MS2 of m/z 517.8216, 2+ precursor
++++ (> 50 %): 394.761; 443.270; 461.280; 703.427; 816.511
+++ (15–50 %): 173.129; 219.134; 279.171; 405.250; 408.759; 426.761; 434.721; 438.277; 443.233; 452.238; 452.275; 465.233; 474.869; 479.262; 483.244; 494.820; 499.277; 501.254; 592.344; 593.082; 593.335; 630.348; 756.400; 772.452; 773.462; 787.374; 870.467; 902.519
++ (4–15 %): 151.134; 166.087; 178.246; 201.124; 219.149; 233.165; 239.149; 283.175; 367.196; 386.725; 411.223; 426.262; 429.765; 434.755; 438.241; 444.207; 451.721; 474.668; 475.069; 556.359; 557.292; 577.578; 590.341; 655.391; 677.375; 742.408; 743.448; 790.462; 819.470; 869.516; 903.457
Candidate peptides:
1. TRGKFILSI: high
Modifications: none
Molecular formula: C48H83N13O12
Calculated monoisotopic mass: 1033.6284 Da
Matched intensity: 22%
Bond coverage: 5 of 8
Protein's organism: Homo sapiens
Measured neutral mass: 1033.629 Da
Peak identities: 201.12 -> y2-18; 219.13 -> y2; 408.76 -> b7(2+); 443.27 -> b4; 452.28 -> b8(2+); 590.34 -> b5; 703.43 -> b6; 816.51 -> b7
Probable co-eluting peptide: SENLLGKQF [z=2] - 166.09 -> y1; 444.21 -> b4; 479.26 -> y4; 557.29 -> b5; 592.34 -> y5; 742.41 -> b7; 819.47 -> y7; 870.47 -> b8

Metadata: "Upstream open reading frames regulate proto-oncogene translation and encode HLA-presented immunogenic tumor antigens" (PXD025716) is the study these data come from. Organism(s): Homo sapiens. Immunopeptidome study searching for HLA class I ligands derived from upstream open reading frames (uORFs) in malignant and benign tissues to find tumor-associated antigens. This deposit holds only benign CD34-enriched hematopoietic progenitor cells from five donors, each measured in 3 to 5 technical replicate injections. Recorded for this sample: material: CD34-enriched hematopoietic progenitor cells from mobilized blood; clinical group: benign (no hematological malignancy); extract: HLA class I peptides (W6/32 immunoaffinity); method: nano-LC-MS/MS, Orbitrap Fusion Lumos, CID, positive. The workflow contained no protease digestion step. Spectra were acquired by CID fragmentation.